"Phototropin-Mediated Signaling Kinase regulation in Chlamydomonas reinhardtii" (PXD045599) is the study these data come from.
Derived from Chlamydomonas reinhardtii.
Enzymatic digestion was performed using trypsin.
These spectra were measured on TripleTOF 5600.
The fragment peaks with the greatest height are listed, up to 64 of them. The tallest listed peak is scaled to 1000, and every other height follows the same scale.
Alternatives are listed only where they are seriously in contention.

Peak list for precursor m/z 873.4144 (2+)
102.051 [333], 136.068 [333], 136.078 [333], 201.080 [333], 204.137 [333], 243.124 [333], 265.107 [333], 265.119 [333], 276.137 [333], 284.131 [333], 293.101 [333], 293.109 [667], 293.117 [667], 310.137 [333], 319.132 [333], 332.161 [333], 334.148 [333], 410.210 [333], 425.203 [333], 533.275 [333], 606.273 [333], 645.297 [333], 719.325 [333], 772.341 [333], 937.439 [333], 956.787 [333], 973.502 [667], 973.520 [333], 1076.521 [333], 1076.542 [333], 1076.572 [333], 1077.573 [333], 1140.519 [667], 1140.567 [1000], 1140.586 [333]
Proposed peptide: YELEAPAYM[Oxidation]EEVTGK
Confidence in the match: fairly confident
Other candidates: none
Molecular formula: C77H116N16O28S
Calculated mass: 1744.7866 Da
Precursor error: +15.8 ppm
Explained intensity: 24%
Cleavages seen: 4 of 14
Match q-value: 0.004
Assignments:
102.051 [333] "n/a", 136.068 [333] "n/a", 136.078 [333] "Y immonium", 201.080 [333] "n/a", 204.137 [333] "y2", 243.124 [333] "n/a", 265.107 [333] "n/a", 265.119 [333] "a2", 276.137 [333] "n/a", 284.131 [333] "n/a", 293.101 [333] "n/a", 293.109 [667] "n/a", 293.117 [667] "b2", 310.137 [333] "n/a", 319.132 [333] "n/a", 332.161 [333] "n/a", 334.148 [333] "n/a", 410.210 [333] "n/a", 425.203 [333] "n/a", 533.275 [333] "n/a", 606.273 [333] "b5", 645.297 [333] "n/a", 719.325 [333] "n/a", 772.341 [333] "n/a", 937.439 [333] "b8", 956.787 [333] "n/a", 973.502 [667] "n/a", 973.520 [333] "n/a", 1076.521 [333] "n/a", 1076.542 [333] "y10-CH4SO", 1076.572 [333] "n/a", 1077.573 [333] "n/a", 1140.519 [667] "y10", 1140.567 [1000] "n/a", 1140.586 [333] "n/a"